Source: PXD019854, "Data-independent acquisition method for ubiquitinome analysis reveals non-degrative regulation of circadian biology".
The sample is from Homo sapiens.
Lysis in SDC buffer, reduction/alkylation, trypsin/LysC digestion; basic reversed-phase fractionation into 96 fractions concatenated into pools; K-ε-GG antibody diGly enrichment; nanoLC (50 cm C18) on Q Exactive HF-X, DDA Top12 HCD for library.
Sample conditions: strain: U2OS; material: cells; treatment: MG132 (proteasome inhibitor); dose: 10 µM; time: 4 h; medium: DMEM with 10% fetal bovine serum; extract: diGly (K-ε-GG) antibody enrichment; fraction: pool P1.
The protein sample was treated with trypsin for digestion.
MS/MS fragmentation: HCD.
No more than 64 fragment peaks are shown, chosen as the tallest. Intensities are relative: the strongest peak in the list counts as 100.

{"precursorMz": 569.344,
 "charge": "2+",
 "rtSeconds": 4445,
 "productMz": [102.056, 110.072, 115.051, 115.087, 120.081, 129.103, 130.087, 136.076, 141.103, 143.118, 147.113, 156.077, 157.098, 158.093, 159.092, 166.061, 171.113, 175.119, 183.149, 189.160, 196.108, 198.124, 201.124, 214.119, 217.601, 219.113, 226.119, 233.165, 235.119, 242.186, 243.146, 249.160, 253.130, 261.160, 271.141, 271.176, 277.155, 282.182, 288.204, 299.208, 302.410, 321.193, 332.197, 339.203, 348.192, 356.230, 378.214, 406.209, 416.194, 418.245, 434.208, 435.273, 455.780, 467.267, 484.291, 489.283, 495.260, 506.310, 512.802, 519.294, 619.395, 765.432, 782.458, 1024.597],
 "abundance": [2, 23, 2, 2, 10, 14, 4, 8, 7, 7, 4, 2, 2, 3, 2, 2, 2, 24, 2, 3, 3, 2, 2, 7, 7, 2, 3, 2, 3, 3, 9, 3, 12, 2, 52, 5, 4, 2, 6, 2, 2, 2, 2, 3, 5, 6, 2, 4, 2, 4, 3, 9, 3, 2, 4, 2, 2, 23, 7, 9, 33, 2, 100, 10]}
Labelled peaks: [(175.119, "y1 +R"), (288.204, "y2 +L"), (435.273, "y3 +F"), (506.310, "y4 +A"), (619.395, "y5 +L"), (782.458, "y6 +Y"), (1024.597, "y7 +K[+114.0429]"), (512.802, "y7²⁺"), (356.230, "b2 +LK[+114.0429]"), (519.294, "b3 +Y"), (158.093, "y1-NH3"), (271.176, "y2-NH3"), (418.245, "y3-NH3"), (489.283, "y4-NH3"), (765.432, "y6-NH3"), (339.203, "b2-NH3"), (219.113, "int. AF"), (233.165, "int. FL-CO"), (249.160, "int. YL-CO"), (261.160, "int. FL"), (277.155, "int. YL"), (332.197, "int. LAF"), (348.192, "int. YLA"), (378.214, "int. K[+114.0429]Y-CO"), (406.209, "int. K[+114.0429]Y"), (495.260, "int. YLAF"), (120.081, "imm. F"), (136.076, "imm. Y")]
Suggested sequence: LK[+114.0429]YLAFLR (99%)
Modifications: a diglycine remnant of ubiquitin on K2; Calculated monoisotopic mass: 1136.6706 Da; Explained intensity: 58%; Backbone bonds with an ion: 7 of 7; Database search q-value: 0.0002; Residues whose order the peaks leave open: none